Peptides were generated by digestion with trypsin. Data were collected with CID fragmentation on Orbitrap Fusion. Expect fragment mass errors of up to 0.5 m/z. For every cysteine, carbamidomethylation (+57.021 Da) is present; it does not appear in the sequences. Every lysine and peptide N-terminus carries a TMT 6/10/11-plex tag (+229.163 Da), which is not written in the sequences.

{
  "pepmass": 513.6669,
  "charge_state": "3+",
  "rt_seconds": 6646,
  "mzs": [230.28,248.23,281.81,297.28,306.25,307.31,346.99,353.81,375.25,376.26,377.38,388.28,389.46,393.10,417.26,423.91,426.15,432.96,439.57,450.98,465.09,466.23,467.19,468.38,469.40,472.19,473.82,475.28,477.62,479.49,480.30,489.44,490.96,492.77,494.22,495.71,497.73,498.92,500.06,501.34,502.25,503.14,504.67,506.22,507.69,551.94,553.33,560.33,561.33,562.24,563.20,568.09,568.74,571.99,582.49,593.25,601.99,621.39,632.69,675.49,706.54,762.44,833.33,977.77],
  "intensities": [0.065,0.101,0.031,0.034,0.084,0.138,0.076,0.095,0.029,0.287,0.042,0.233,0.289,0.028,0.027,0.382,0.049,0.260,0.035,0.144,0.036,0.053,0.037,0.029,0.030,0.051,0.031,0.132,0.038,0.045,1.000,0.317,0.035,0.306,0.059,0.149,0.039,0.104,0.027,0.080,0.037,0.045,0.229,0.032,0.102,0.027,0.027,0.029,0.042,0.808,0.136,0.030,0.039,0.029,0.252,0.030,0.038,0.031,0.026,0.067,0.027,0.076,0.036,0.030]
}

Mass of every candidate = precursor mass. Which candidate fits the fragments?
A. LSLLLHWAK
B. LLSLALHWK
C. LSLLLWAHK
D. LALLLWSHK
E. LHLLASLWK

Choice E (LHLLASLWK). Series b and y, matched ions: 3 for A, 7 for B, 3 for C, 3 for D and 18 for E.

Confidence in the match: 99%
Interpreted peaks: b4++ (353.81) | y1 (376.26) | y1 iso1 (377.38) | b5++ (389.46) | y5++ (417.26) | b6-H2O++ (423.91) | b6++ (432.96) | y6++ (473.82) | b2 (480.30) | b7++ (489.44) | p-H2O+++ (507.69) | y2 (562.24) | y2 iso1 (563.20) | b8++ (582.49) | y3 (675.49) | b4 (706.54) | y4 (762.44) | b7 (977.77)